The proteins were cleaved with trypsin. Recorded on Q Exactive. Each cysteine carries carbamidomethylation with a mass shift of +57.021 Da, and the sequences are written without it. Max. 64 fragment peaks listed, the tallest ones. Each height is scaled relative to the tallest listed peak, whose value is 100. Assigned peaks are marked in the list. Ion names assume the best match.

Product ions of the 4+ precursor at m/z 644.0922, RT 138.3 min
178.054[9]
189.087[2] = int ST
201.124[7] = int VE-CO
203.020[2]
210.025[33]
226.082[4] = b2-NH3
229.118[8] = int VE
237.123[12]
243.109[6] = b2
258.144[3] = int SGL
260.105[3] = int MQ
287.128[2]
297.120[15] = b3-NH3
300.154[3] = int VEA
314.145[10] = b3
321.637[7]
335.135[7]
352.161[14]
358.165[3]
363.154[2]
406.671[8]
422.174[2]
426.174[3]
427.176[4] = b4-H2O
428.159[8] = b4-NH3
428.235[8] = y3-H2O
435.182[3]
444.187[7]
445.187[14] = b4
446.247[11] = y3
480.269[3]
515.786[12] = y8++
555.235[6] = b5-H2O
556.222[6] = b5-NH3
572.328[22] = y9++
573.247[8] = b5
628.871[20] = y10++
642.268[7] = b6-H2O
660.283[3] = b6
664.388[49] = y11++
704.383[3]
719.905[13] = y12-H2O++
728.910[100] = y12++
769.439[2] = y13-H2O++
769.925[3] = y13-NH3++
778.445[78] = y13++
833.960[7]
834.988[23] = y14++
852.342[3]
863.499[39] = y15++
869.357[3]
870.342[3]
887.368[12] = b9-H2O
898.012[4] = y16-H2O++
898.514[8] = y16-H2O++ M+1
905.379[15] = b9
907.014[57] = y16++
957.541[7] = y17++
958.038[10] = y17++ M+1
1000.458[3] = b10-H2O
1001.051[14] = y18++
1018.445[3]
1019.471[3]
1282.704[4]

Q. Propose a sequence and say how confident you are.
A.
* QNAMQSTSGLVEAIILEVKDRDR 0.99

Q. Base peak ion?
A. The peak at m/z 728.910 belongs to y12++, i.e. the last 12 residues (EAIILEVKDRDR), charge 2+.

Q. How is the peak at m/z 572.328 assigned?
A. The ion at m/z 572.328 is y9++, corresponding to the last 9 residues (ILEVKDRDR), charge 2+.

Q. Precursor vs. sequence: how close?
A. m/z (calc) = 644.0893; error = +4.6 ppm.

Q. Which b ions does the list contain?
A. b2, b3, b4, b5, b6 and b9.